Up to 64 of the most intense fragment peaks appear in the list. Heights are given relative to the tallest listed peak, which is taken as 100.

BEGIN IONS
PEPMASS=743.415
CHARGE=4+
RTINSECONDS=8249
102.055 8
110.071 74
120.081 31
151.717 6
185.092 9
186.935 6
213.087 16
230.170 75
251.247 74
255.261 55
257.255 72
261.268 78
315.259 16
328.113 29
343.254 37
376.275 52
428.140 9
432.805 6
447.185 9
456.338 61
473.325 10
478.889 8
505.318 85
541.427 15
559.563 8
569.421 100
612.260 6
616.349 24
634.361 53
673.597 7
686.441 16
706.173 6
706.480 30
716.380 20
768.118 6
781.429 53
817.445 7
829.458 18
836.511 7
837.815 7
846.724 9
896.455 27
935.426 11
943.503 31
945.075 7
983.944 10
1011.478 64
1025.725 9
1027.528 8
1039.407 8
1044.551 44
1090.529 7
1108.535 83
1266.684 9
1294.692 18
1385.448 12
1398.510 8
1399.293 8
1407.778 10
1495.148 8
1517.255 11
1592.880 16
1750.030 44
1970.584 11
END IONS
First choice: [+229.1629]-IIIHTNIK[+229.1629]NEDIPDDFEEK[+229.1629] (prob. 0.99)
PTMs: a TMT 6/10/11-plex tag on the N-terminus, a TMT 6/10/11-plex tag on K8 and a TMT 6/10/11-plex tag on K19 | Formula: C125[13C]12H219N28[15N]3O41 | Intensity explained: 61% | Backbone bonds with an ion: 12 of 18 | Precursor neutral mass: 2969.631 Da | Order taken from the database: T5-D11
Fragment assignments:
y1	376.275
y2	505.318
y3	634.361
y4	781.429
y5	896.455
y6	1011.478
y7	1108.535
b1	343.254
b2	456.338
b3	569.421
b4	706.480
b11	1750.030
y3-H2O	616.349
y7-H2O	1090.529
a1	315.259
a3	541.427
int. PD-CO	185.092
int. PD	213.087
int. PDD	328.113
int. TNIK[+229.1629]	686.441
int. K[+229.1629]NED	716.380
immonium E	102.055
immonium H	110.071
immonium F	120.081
tag ion	230.170

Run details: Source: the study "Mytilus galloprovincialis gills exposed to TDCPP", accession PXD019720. The sample was prepared from Mytilus galloprovincialis. Sample details: run type: fraction series; material: gills; mixed conditions: control, solvent control (acetone) and TDCPP 10 µg/L at 7 and 28 days; extract: high pH reversed-phase peptide fraction; fraction: fraction 4. The proteins underwent trypsin digestion. The instrument used was LTQ Orbitrap Elite.